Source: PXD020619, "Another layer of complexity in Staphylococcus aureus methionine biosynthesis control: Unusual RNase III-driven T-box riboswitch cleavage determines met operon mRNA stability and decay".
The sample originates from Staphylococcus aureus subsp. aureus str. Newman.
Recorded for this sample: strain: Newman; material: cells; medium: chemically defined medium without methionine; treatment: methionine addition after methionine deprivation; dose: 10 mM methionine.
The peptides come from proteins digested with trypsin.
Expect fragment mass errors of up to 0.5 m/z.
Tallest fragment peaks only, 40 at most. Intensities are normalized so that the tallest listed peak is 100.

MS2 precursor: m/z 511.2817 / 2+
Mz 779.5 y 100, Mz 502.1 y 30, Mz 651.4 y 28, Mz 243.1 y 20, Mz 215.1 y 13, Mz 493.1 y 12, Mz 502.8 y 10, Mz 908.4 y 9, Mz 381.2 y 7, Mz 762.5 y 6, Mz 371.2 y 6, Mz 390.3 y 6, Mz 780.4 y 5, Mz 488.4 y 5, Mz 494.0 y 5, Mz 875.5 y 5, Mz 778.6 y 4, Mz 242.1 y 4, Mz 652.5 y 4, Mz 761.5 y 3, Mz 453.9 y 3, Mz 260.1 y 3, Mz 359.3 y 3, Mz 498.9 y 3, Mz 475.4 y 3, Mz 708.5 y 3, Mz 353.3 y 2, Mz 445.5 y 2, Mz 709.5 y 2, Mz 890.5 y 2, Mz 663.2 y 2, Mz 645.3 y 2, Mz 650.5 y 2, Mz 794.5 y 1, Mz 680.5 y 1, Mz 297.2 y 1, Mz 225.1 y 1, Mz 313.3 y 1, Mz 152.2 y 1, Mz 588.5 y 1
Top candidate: LEQYEVLK [firm, 99%]
PTMs: none; Backbone bonds with an ion: 7 of 7; Protein match: Septation ring formation regulator EzrA (ezrA, A6QHQ1); Taxon: Staphylococcus aureus; Precursor neutral mass: 1020.549 Da; Order not shown by the fragments: none
Peak assignments:
Mz 779.5 y 100 id y6, Mz 502.1 y 30 id p-H2O++, Mz 651.4 y 28 id y5, Mz 243.1 y 20 id b2, Mz 215.1 y 13 id a2, Mz 493.1 y 12 id unassigned, Mz 502.8 y 10 id unassigned, Mz 908.4 y 9 id y7, Mz 381.2 y 7 id unassigned, Mz 762.5 y 6 id unassigned, Mz 371.2 y 6 id b3, Mz 390.3 y 6 id y6++, Mz 780.4 y 5 id y6 M+1, Mz 488.4 y 5 id y4, Mz 494.0 y 5 id unassigned, Mz 875.5 y 5 id b7, Mz 778.6 y 4 id unassigned, Mz 242.1 y 4 id y2-H2O, Mz 652.5 y 4 id y5 M+1, Mz 761.5 y 3 id y6-H2O, Mz 453.9 y 3 id unassigned, Mz 260.1 y 3 id y2, Mz 359.3 y 3 id y3, Mz 498.9 y 3 id unassigned, Mz 475.4 y 3 id unassigned, Mz 708.5 y 3 id unassigned, Mz 353.3 y 2 id b3-H2O, Mz 445.5 y 2 id unassigned, Mz 709.5 y 2 id unassigned, Mz 890.5 y 2 id unassigned, Mz 663.2 y 2 id unassigned, Mz 645.3 y 2 id unassigned, Mz 650.5 y 2 id unassigned, Mz 794.5 y 1 id unassigned, Mz 680.5 y 1 id unassigned, Mz 297.2 y 1 id unassigned, Mz 225.1 y 1 id unassigned, Mz 313.3 y 1 id unassigned, Mz 152.2 y 1 id unassigned, Mz 588.5 y 1 id unassigned